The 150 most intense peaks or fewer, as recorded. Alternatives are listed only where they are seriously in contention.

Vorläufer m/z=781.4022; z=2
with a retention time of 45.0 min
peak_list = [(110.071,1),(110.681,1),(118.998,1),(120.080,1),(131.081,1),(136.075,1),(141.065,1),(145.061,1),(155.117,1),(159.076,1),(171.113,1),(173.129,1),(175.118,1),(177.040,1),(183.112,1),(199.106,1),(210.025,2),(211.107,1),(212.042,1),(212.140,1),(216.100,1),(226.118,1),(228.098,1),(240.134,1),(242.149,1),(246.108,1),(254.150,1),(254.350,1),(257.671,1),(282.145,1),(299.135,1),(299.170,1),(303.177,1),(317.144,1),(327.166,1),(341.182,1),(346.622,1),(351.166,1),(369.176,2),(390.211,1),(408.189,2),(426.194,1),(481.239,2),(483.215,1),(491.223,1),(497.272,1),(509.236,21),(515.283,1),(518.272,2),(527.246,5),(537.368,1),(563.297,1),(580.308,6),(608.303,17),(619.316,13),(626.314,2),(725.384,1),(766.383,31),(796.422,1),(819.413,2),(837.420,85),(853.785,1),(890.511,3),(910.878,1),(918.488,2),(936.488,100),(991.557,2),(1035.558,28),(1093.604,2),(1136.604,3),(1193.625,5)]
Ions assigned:
175.118	y1 +R
303.177	y3 +GA
390.211	y4 +S
518.272	y5 +Q
619.316	y6 +T
766.383	y7 +F
837.420	y8 +A
936.488	y9 +V
1035.558	y10 +V
1136.604	y11 +T
1193.625	y12 +G
211.107	b2 +[Gln->pyro-Glu]-QV
282.145	b3 +A
369.176	b4 +S
426.194	b5 +G
527.246	b6 +T
626.314	b7 +V
725.384	b8 +V
796.422	b9 +A
819.413	y8-18
351.166	b4-18
408.189	b5-18
509.236	b6-18
608.303	b7-18
183.112	a2
254.150	a3
341.182	a4
131.081	AS-28 internal
141.065	AS-18 internal
145.061	SG internal
159.076	AS internal
171.113	VA internal
216.100	QS internal
228.098	SGT-18 internal
246.108	SGT internal
299.135	TQS-18 internal
317.144	TQS internal
120.080	immonium F
Sequence: [Gln->pyro-Glu]-QVASGTVVAFTQSGAR, probability 0.99
Modifications: cyclisation to pyroglutamate on the N-terminus | Error: +0.1 ppm | Share of listed intensity explained: 92% | Cleavages seen: 13 of 15 | Species: Clavibacter nebraskensis

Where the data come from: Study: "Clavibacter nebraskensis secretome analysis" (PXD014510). Sample species: Clavibacter nebraskensis NCPPB 2581. The sample: material: bacterial secretome; strain: DOAB232 (weakly aggressive); medium: tomato xylem sap (non-host). Enzyme used for proteolysis: trypsin. Data acquired on Q Exactive.